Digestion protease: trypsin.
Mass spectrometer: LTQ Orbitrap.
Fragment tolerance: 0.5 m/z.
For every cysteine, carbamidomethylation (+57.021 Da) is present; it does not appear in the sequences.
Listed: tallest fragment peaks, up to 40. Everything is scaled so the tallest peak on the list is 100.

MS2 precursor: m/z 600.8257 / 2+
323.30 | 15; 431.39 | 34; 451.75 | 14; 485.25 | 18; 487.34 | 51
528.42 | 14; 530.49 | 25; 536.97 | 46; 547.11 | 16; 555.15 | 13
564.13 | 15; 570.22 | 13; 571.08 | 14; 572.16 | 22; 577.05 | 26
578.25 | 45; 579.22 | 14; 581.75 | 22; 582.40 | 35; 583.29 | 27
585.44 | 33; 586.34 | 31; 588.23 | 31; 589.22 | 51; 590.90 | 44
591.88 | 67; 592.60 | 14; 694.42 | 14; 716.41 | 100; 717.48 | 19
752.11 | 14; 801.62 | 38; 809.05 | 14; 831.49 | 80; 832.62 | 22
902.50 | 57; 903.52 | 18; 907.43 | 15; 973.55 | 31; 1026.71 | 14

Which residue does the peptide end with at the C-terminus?
Arginine, i.e. R.

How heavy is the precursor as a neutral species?
1199.637 Da, where the mass equals 2 times (m/z − 1.00728).

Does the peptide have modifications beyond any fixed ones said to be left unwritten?
Yes, record a heavy SILAC label on R12.

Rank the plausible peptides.
GAVAADGEVHLR[Label:13C(6)] (very strong)

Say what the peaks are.
431.39 y3; 451.75 y8^2; 485.25 b6; 487.34 y9^2; 530.49 y4; 536.97 y10^2; 591.88 prec-18^2; 716.41 y6; 717.48 y6+i; 831.49 y7; 832.62 y7+i; 902.50 y8; 903.52 y8+i; 907.43 b10; 973.55 y9

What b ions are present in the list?
b6 and b10.

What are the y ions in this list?
y3, y4, y6, y7, y8, y9 and y10.

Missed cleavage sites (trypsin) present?
Count: 0.

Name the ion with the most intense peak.
You are looking at y6 at m/z 716.41, which corresponds to the last 6 residues (GEVHLR), charge 1+.